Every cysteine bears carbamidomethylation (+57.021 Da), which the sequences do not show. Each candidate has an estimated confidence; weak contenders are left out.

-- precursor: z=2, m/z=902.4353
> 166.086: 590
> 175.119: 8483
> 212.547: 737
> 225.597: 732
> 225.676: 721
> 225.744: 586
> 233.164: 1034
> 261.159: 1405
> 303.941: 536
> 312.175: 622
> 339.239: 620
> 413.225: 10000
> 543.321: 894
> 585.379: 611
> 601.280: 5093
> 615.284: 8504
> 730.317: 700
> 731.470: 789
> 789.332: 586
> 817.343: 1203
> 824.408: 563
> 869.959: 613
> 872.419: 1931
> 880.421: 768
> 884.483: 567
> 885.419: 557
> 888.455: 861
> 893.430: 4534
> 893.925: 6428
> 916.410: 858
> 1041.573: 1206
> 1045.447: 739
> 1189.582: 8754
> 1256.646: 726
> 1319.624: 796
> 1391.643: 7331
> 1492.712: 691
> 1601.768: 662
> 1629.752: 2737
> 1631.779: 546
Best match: FIINDREVSDSDTHR, 99%
PTMs: none; Chemical formula: C75H118N24O28; Precursor error: +0.7 ppm; Backbone bonds with an ion: 10 of 14; From protein: Myomesin 2 (Myom2, Q14BI5); Protein's organism: Mus musculus; Residues the ladder does not order: F1-I2, I3-D5, S11-D12
Peak identities: y1+ = 175.119, y2+ = 312.175, y3+ = 413.225, y5+ = 615.284, y6+ = 730.317, y7+ = 817.343, y8+ = 916.410, y9+ = 1045.447, y10++ = 601.280, b2+ = 261.159, b7+ = 888.455, b10+ = 1189.582, b12+ = 1391.643, b14+ = 1629.752, a2+ = 233.164, parent-H2O++ = 893.430, parent-NH3++ = 893.925

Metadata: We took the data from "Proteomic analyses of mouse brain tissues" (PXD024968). Organism of origin: Mus musculus. Enzymatic digestion was performed using trypsin. Measured on Q Exactive HF (HCD).